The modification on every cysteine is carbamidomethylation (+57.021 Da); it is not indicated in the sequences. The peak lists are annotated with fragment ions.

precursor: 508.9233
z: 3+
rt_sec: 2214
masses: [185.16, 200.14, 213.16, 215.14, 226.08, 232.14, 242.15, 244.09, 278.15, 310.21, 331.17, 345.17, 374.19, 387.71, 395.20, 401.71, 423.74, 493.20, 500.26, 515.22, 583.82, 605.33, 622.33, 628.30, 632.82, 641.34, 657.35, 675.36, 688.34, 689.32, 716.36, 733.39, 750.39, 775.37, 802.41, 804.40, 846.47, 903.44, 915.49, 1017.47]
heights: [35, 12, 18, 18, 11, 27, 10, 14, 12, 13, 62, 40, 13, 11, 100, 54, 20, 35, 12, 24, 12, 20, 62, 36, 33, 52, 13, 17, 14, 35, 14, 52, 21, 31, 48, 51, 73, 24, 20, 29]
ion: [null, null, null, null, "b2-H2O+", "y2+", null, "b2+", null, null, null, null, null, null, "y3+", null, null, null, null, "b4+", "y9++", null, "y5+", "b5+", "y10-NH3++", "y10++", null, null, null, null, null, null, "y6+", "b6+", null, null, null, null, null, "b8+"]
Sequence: DQDRIFQNLYGR (prob. 99%)
Chemical formula: C66H101N21O21
Calculated monoisotopic mass: 1523.7481 Da
Precursor error: -0.0 ppm
Intensity explained: 38%
Bonds covered: 9 of 11
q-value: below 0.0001
Measured neutral mass: 1523.748 Da
Stretches of unproven order: D1-Q2, G11-R12

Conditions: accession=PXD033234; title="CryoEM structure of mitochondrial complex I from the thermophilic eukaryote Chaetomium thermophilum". Derived from Thermochaetoides thermophila. The sample: material: purified mitochondrial complex I. Proteolysis was carried out with trypsin. Spectra were acquired by HCD fragmentation; the instrument was Orbitrap Fusion Lumos.